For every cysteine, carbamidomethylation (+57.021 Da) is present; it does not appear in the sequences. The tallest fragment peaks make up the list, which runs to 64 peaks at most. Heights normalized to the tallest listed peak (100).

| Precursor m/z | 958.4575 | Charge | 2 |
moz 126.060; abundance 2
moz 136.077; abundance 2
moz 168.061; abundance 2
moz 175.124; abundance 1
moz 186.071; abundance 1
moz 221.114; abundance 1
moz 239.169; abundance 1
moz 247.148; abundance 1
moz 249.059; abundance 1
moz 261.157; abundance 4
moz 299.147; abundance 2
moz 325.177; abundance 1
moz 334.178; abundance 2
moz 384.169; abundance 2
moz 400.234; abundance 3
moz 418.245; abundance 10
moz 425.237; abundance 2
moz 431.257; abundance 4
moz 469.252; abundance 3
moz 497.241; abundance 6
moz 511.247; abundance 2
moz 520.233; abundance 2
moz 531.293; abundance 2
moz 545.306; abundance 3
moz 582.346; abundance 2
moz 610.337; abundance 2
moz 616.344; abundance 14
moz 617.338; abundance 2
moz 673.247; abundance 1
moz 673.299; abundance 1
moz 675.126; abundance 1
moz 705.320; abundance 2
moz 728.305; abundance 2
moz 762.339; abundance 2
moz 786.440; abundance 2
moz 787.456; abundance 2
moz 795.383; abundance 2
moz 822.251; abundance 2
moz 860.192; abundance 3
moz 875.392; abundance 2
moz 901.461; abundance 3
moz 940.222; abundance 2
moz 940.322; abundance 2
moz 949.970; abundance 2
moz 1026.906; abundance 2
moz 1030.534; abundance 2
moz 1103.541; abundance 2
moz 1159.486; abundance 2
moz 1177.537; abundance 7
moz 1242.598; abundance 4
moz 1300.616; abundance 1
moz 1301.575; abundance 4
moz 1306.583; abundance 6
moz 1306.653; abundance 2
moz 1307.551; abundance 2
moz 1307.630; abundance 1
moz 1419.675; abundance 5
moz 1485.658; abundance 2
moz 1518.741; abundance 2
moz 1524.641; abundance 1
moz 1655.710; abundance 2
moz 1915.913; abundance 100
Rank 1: IGYYIEM[Oxidation]EDAVANAVNK [confident]
PTMs: oxidation on M7
Calculated mass: 1914.9033 Da
Share of listed intensity explained: 66%
Explained peaks:
mz,ion
136.077,Imm-Y
261.157,y2
334.178,b3
431.257,y4
497.241,b4
545.306,y5
616.344,y6
786.440,y8
901.461,y9
1030.534,y10
1177.537,y11
1242.598,y12-CH4SO
1306.583,y12
1419.675,y13
1485.658,b13
1518.741,y14-CH4SO
1915.913,p

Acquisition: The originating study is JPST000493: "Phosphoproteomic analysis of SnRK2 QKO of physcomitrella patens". Sample conditions: organism: Physcomitrella patens. The peptides result from digestion with trypsin. Note that the instrument was TripleTOF 5600.